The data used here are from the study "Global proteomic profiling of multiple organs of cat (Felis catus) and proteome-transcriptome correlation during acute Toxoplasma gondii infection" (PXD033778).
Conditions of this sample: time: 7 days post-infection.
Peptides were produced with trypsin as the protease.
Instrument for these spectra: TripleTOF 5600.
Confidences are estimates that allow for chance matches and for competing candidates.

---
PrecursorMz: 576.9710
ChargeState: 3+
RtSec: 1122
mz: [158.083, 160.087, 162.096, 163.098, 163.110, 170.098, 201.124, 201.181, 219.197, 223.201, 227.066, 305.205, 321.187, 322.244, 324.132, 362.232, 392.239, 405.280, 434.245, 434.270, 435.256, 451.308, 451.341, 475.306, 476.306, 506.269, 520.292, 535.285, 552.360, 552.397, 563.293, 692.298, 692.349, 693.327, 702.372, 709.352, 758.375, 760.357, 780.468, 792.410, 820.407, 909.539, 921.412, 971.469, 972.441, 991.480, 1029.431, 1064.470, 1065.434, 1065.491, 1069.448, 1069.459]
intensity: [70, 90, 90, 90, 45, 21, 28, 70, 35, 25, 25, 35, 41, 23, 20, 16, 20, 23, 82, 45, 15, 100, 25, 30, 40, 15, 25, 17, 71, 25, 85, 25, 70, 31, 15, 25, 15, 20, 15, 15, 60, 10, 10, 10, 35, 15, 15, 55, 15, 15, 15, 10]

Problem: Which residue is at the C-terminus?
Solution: The residue is lysine (K).

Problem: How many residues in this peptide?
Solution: Residues: 9.

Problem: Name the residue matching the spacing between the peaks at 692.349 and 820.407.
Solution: Subtraction gives 128.058, which matches the residue mass of glutamine (Q) (128.059).

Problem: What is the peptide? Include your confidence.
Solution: [+304.2054]-EEEQEDLTK[+304.2054]
Certainty: near certain, 99%

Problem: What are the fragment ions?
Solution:
563.293 → b2
552.360 → y2
692.349 → b3
820.407 → b4
1064.470 → b6
780.468 → y4

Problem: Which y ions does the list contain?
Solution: y2 and y4.

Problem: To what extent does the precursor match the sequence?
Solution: The calculated value is m/z 576.9752, and the resulting error is -7.3 ppm.

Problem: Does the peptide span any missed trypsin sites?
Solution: None.